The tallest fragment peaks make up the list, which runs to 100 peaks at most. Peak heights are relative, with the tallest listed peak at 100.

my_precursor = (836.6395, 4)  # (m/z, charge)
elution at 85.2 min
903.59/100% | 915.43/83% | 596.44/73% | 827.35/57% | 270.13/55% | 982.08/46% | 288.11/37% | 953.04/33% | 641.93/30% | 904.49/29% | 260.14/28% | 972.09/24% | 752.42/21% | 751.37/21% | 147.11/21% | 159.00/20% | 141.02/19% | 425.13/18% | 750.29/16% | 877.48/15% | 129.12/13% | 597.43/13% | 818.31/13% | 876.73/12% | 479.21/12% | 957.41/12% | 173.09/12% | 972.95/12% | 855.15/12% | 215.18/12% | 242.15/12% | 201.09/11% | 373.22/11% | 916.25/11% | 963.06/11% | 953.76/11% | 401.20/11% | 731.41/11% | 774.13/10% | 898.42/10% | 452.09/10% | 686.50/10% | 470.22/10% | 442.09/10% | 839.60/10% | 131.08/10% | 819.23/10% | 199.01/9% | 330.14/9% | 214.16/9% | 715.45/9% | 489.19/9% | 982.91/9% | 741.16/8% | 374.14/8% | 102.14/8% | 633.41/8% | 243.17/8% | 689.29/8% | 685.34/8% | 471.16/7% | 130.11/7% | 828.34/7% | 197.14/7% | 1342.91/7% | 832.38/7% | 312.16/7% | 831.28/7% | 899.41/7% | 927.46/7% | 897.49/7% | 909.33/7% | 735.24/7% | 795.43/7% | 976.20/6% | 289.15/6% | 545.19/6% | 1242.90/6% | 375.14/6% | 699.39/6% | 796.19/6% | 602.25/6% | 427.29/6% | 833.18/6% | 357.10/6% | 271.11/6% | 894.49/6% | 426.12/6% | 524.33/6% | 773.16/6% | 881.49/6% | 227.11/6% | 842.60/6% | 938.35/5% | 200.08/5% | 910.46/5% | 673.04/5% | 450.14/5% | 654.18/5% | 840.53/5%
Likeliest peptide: ASEISIDDEELAQHPATTEDIRVC[+57.0215]C[+57.0215]QDIK
Match confidence: 99%
Elemental formula: C137H223N39O54S2; Mass error: -1.6 ppm; Share of listed intensity explained: 48%; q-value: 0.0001; Observed mass: 3342.529 Da
Explained peaks:
y(1)-H2O: 129.12
a(2): 131.08
b(2)-H2O: 141.02
y(1): 147.11
b(2): 159.00
y(2)-H2O: 242.15
y(2): 260.14
b(3)-H2O: 270.13
b(3): 288.11
y(3)-H2O: 357.10
a(4): 373.22
b(4): 401.20
b(5)-H2O: 470.22
y(9)²⁺: 596.44
y(19)³⁺: 752.42
b(15)²⁺: 818.31
b(8): 831.28
y(14)²⁺: 855.15
y(15)²⁺: 903.59
y(23)³⁺: 915.43
y(24)³⁺: 953.04
y(16)-H2O²⁺: 963.06
y(16)²⁺: 972.09
y(25)³⁺: 982.08

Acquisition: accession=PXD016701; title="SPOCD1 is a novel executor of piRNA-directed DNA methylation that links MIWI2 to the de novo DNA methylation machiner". Taxonomy: Mus musculus. The sample: material: foetal testis; time: embryonic day 16.5; genotype: Spocd1 HA-tagged (Spocd1HA/+); treatment: benzonase; extract: anti-HA immunoprecipitation. Enzymatic digestion was performed using trypsin. The spectra come from Orbitrap Fusion Lumos, and fragmentation was by HCD. Low-resolution MS/MS; allow 0.5 m/z on fragment masses.